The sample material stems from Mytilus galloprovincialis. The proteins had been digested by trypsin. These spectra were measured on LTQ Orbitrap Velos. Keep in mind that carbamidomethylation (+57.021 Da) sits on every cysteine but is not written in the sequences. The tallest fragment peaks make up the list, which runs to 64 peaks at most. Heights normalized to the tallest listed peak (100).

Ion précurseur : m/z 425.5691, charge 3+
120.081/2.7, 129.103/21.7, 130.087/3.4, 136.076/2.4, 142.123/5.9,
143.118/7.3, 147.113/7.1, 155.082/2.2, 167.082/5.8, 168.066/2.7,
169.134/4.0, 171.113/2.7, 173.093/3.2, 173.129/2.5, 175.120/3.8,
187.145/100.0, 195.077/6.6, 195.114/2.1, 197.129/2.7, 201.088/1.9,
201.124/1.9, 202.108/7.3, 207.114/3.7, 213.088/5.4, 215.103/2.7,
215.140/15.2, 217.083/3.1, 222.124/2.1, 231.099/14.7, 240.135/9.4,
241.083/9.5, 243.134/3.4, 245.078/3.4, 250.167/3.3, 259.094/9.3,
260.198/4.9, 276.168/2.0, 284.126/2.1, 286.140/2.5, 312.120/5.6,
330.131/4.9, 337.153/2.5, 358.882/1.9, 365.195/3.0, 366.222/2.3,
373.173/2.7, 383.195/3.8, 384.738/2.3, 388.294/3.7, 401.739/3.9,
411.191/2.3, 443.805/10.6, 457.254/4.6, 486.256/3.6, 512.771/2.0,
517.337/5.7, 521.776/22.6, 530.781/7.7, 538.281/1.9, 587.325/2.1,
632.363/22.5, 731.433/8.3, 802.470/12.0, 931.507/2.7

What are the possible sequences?
1) TIEEAVDEKIK (confidence 0.99)

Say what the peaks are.
y1 = 147.113, y2 = 260.198, y3 = 388.294, y4 = 517.337, y5 = 632.363, y6 = 731.433, y6 2+ = 366.222, y7 = 802.470, y7 2+ = 401.739, y8 = 931.507, y9 2+ = 530.781, y10 2+ = 587.325, b2 = 215.140, y1-H2O = 129.103, y1-NH3 = 130.087, y4-H2O 2+ = 250.167, y8-H2O 2+ = 457.254, y9-H2O 2+ = 521.776, b2-H2O = 197.129, a2 = 187.145, int AV-CO = 143.118, int AV = 171.113, int EA-CO = 173.093, int EA = 201.088, int VD = 215.103, int DE-CO = 217.083, int EE-CO = 231.099, int EE-H2O = 241.083, int IE = 243.134, int DE = 245.078, int EE = 259.094, int AVD = 286.140, int EEA-H2O = 312.120, int EEA = 330.131, int DEK = 373.173, int DEKI = 486.256

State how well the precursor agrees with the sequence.
m/z calculated: 425.5661. Resulting error: +7.0 ppm.